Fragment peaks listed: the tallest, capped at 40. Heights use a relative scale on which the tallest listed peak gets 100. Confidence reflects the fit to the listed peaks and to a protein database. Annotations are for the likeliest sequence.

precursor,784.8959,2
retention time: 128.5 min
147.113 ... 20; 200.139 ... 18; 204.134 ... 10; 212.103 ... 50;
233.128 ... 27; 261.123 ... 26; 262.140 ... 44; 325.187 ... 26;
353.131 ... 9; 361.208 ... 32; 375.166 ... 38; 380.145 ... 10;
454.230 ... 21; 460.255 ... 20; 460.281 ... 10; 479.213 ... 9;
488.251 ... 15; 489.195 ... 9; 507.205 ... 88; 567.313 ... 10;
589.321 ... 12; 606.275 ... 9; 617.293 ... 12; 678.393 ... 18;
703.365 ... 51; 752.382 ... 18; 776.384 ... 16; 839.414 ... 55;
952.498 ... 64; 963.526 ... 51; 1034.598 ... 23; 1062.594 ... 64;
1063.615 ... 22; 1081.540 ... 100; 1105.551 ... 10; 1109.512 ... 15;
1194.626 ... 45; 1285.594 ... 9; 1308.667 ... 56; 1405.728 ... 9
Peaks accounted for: 147.113 (y1), 212.103 (int(PN)), 233.128 (a2), 261.123 (b2), 262.140 (y2), 325.187 (int(PNI)), 361.208 (y3), 375.166 (b3), 380.145 (int(SYE)), 454.230 (int(PNIE)), 460.255 (a4), 460.281 (y4), 479.213 (int(SYEV)), 488.251 (b4), 567.313 (int(PNIEL)), 589.321 (y5), 617.293 (b5), 703.365 (y12(2+)), 752.382 (y6), 776.384 (prec-17(2+)), 839.414 (y7), 952.498 (y8), 1081.540 (y9), 1109.512 (b9), 1194.626 (y10), 1308.667 (y11), 1405.728 (y12)
Assignment: YPNIELSYEVVDK (0.99)
PTMs: none; Elemental formula: C72H109N15O24; Monoisotopic mass: 1567.7770 Da; Share of listed intensity explained: 70%; Cleavages seen: 12 of 12; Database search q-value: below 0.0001; Precursor neutral mass: 1567.777 Da; Residues whose order the peaks leave open: none

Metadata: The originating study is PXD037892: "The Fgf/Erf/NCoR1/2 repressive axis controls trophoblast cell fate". The sample derives from Mus musculus. Recorded for this sample: strain: TSGFP trophoblast stem cell line; material: trophoblast stem cells; genotype: Tbl1x-3xFlag overexpression; treatment: PD0325901; dose: 3 µM; extract: anti-FLAG co-immunoprecipitation of nuclear extract, on-bead digest; method: Orbitrap Fusion Lumos. Enzyme: trypsin. Fragmentation used: HCD.